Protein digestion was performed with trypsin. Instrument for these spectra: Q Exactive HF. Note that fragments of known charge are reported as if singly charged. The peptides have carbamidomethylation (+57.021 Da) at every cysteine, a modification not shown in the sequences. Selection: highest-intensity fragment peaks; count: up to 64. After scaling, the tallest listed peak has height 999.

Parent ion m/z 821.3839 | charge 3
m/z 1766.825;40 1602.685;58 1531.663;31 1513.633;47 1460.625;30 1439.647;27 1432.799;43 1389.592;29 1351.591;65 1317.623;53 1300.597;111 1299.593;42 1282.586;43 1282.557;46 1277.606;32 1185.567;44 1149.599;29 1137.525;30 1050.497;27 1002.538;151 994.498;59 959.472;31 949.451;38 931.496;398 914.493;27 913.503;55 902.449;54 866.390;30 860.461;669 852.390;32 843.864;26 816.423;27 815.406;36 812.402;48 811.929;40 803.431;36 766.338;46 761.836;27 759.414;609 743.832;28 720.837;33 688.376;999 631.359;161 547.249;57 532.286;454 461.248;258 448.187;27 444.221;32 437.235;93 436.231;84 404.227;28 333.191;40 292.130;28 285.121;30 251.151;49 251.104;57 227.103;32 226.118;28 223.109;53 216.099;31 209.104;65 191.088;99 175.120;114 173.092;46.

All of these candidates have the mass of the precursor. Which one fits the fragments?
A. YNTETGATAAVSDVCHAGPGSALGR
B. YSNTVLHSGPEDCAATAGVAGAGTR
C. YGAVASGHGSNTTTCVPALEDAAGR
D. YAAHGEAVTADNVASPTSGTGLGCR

B fits best. The b and y ion matches total 1 for A, 23 for B, 3 for C and 2 for D.

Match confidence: 99%
Assignments: [(688.376, "y8"), (860.461, "y10"), (759.414, "y9"), (532.286, "y6"), (931.496, "y11"), (461.248, "y5"), (631.359, "y7"), (1002.538, "y12"), (175.120, "y1"), (1300.597, "b12"), (1602.685, "b15"), (547.249, "b5-H2O"), (251.104, "b2"), (913.503, "y11-H2O"), (902.449, "b8"), (223.109, "a2"), (251.151, "int LH"), (1513.633, "b14-H2O"), (766.338, "b14^2+"), (1282.557, "b12-H2O"), (173.092, "int AT"), (1185.567, "b11"), (333.191, "y3"), (1766.825, "y19-H2O"), (949.451, "y20^2+"), (815.406, "b7"), (852.390, "b16^2+"), (227.103, "int PE"), (444.221, "y5-NH3"), (1277.606, "y14"), (1531.663, "b14"), (959.472, "b9"), (216.099, "int NT"), (1460.625, "b13"), (1389.592, "y15-NH3"), (404.227, "y4"), (743.832, "y16-NH3^2+"), (448.187, "b4-H2O"), (843.864, "b16-NH3^2+")]